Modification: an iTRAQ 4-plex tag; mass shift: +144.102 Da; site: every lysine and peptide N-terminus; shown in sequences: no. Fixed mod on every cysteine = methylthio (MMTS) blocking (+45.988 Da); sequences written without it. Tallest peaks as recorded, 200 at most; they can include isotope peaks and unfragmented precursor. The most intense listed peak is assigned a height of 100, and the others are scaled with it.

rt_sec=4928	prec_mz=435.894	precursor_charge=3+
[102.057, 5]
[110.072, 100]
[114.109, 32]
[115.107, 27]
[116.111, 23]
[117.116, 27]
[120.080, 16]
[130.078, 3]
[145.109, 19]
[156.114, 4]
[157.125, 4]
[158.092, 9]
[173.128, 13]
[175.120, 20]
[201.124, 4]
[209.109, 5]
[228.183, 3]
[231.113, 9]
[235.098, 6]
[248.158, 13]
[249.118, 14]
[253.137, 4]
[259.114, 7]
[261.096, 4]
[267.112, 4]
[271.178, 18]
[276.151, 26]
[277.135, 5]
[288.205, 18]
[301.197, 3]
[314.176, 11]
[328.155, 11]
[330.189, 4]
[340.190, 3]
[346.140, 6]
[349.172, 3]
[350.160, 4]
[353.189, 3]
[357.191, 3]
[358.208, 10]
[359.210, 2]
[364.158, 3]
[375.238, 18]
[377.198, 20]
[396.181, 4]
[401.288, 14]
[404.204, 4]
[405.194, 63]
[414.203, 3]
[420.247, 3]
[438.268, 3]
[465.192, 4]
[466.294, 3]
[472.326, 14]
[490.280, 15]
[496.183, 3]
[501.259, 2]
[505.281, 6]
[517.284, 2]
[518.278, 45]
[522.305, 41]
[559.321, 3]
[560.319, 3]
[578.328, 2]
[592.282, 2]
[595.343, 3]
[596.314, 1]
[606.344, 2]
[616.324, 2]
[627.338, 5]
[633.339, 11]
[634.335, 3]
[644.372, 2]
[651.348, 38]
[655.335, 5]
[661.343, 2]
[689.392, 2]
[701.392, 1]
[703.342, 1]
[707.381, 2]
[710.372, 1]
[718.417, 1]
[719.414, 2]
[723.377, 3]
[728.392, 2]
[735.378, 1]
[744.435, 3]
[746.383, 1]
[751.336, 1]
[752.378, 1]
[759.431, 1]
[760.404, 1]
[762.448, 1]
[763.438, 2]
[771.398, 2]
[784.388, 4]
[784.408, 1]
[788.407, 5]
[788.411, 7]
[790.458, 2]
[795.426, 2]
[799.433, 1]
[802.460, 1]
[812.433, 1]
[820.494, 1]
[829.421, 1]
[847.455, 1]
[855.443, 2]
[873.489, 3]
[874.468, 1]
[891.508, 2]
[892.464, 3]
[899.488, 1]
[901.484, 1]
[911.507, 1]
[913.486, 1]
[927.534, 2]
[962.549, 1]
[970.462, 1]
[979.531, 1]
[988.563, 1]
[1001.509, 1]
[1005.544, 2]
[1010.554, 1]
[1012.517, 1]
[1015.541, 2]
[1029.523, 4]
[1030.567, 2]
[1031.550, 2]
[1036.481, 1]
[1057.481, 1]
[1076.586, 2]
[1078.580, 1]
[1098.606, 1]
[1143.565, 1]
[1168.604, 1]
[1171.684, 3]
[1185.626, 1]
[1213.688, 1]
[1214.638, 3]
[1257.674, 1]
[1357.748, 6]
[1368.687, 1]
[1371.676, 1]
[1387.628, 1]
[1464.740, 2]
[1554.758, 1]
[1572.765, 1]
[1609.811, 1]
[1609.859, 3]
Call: MELHEFSLR, near certain
Formula: C55[13C]3H92N15[15N]O16S; Cleavages seen: 8 of 8; Protein: Glutamyl-tRNA(Gln) amidotransferase subunit A (gatA, A0A2W1K098); Species: Acidithiobacillus ferrooxidans; Observed mass: 1304.660 Da
Peak identities: 102.057 = E immonium; 110.072 = H immonium; 114.109 = reporter ion; 115.107 = reporter ion; 116.111 = reporter ion; 117.116 = reporter ion; 120.080 = F immonium; 145.109 = tag ion; 158.092 = y1-NH3+; 173.128 = internal-SL-CO; 175.120 = y1+; 201.124 = internal-SL; 248.158 = a1+; 267.112 = internal-HE; 271.178 = y2-NH3+; 276.151 = b1+; 288.205 = y2+; 358.208 = y3-NH3+; 359.210 = y3-NH3+ isotope; 375.238 = y3+; 377.198 = a2+; 405.194 = b2+; 490.280 = a3+; 505.281 = y4-NH3+; 518.278 = b3+; 522.305 = y4+; 633.339 = y5-H2O+; 651.348 = y5+; 655.335 = b4+; 784.388 = b5+; 788.407 = y6+; 901.484 = y7+; 1012.517 = y8-H2O+

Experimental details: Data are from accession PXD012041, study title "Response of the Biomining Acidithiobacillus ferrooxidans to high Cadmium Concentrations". The sample under study is from Acidithiobacillus ferrooxidans ATCC 53993. Sample conditions: strain: ATCC 53993; material: cells; itraq mix: control (114), adapted to 100 mM CdSO4 (115), 60 min shock in 75 mM CdSO4 (116). The proteins were cleaved with trypsin. Which instrument? TripleTOF 5600.